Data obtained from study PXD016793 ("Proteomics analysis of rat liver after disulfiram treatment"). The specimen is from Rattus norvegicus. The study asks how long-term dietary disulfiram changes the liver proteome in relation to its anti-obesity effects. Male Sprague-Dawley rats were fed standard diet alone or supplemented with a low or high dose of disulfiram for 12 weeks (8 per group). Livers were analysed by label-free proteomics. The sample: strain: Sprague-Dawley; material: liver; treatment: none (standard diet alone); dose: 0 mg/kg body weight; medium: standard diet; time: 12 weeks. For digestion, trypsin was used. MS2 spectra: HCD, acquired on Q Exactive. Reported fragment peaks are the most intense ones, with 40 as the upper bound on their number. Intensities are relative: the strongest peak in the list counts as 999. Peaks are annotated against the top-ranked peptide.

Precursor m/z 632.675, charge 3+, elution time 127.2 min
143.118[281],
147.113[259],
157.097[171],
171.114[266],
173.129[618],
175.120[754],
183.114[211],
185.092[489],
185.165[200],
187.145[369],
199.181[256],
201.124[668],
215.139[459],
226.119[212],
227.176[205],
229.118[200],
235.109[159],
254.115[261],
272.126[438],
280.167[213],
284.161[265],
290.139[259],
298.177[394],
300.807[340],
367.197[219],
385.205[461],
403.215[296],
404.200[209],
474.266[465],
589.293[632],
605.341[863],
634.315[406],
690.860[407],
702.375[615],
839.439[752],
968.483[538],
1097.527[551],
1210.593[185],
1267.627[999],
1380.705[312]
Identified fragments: 175.120 y(1); 474.266 y(4); 589.293 y(5); 702.375 y(6); 839.439 y(7); 968.483 y(8); 1097.527 y(9); 1210.593 y(10); 1267.627 y(11); 634.315 y(11) 2+; 1380.705 y(12); 690.860 y(12) 2+; 201.124 b(2); 403.215 b(4); 183.114 b(2)-H2O; 284.161 b(3)-H2O; 385.205 b(4)-H2O; 173.129 a(2); 143.118 int. IG-CO; 171.114 int. IG; 187.145 int. TL-CO; 199.181 int. LI-CO; 215.139 int. TL; 227.176 int. LI; 229.118 int. LN[Deamidated]
Peptide: ISTTLIGLEEHLN[Deamidated]ALDR
Est. probability: 99%
Elemental formula: C82H138N22O29
Intensity explained: 70%
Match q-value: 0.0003
Protein match: Triokinase/FMN cyclase (Tkfc, Q4KLZ6)
Species: Rattus norvegicus
Order taken from the database: I1-S2, A14-D16